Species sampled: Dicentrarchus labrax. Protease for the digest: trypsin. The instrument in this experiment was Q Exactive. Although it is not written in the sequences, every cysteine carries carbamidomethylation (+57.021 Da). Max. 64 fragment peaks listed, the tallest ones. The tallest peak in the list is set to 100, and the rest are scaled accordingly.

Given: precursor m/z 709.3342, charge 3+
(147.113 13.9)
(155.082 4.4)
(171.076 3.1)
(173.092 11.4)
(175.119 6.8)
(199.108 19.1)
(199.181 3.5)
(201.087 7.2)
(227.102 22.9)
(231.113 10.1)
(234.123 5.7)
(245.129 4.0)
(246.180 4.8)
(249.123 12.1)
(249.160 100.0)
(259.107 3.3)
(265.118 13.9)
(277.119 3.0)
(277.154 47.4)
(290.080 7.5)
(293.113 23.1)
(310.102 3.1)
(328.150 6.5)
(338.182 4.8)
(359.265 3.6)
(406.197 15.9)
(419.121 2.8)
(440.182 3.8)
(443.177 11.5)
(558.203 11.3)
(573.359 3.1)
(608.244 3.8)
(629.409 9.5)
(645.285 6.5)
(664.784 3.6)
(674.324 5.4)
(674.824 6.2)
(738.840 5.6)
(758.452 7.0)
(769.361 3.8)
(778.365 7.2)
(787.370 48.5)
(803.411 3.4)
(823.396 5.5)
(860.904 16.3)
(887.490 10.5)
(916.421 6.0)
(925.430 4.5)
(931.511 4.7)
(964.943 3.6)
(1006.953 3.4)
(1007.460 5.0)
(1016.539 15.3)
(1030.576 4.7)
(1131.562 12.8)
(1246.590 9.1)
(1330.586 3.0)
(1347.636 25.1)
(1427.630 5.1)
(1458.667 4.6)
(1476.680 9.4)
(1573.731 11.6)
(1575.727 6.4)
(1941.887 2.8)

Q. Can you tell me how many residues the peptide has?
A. A total of 17 residues.

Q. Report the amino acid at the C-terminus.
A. The residue is lysine (K).

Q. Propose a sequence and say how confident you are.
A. IYEFPETDDEEENRLVK 99%

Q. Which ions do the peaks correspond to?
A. y1 147.113, int PE-CO 199.108, int PE 227.102, int FP 245.129, y2 246.180, int EF-CO 249.123, a2 249.160, int EF-H2O 259.107, int YE-CO 265.118, int EF 277.119, b2 277.154, int YE 293.113, int PET 328.150, y3 359.265, b3 406.197, int YEF 440.182, int PETD 443.177, int PETDD 558.203, y5 629.409, y11++ 674.324, y11++ isotope 674.824, y12++ 738.840, y6 758.452, y13-H2O++ 778.365, y13++ 787.370, y14++ 860.904, y7 887.490, y15-H2O++ 916.421, y15++ 925.430, y16++ 1006.953, y16++ isotope 1007.460, y8 1016.539, y9 1131.562, y10 1246.590, y11 1347.636, y12-H2O 1458.667, y12 1476.680, y13 1573.731

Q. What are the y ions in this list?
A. y1, y2, y3, y5, y6, y7, y8, y9, y10, y11, y12, y13, y14, y15 and y16.

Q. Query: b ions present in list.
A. b2 and b3.